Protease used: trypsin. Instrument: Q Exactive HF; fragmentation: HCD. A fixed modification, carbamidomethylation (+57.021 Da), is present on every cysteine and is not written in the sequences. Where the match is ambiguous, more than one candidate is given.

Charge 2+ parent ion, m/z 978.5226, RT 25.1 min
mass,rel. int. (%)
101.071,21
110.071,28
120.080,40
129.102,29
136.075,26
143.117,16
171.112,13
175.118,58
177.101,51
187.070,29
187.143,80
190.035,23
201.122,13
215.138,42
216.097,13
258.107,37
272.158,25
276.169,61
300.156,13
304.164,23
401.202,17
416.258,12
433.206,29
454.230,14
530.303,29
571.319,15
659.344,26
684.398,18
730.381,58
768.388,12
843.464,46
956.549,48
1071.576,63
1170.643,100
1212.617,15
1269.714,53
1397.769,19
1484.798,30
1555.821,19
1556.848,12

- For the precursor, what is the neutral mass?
  It is 1955.031 Da, since (m/z − 1.00728) × 2 gives that value.

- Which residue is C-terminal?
  Arginine, R.

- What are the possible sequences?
  1. TLGEASQVVDLLAENGLAR (confidence 0.99)

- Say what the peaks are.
  1170.64 (y11), 187.14 (a2), 1071.58 (y10), 175.12 (y1), 730.38 (y7), 1269.71 (y12), 956.55 (y9), 843.46 (y8), 215.14 (b2), 258.11 (internal GEA), 1484.80 (y14), 187.07 (internal GE), 530.30 (y5), 659.34 (y6), 272.16 (b3), 101.07 (Imm-Q), 1397.77 (y13), 401.20 (b4), 143.12 (internal LG-CO), 454.23 (b5-H2O), 216.10 (internal SQ), 300.16 (internal LGE), 171.11 (internal LG), 768.39 (b8-H2O), 416.26 (y4)